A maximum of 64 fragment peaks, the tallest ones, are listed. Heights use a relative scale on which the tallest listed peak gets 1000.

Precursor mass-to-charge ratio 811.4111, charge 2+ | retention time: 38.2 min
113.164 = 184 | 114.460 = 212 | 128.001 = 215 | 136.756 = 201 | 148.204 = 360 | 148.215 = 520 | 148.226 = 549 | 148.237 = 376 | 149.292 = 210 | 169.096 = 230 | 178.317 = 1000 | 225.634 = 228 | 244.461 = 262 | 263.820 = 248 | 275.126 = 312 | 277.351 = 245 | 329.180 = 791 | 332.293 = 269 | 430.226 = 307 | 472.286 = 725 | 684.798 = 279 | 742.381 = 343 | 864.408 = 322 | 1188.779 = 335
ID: VASATPGGASPAASPAPAAA
Assignment confidence: weak
Ion assignments: 329.180 b4, 430.226 b5

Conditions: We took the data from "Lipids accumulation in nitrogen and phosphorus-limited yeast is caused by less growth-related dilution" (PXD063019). The study covers Yarrowia lipolytica and Rhodotorula toruloides. The sample was digested using trypsin. Method used for fragmentation: HCD.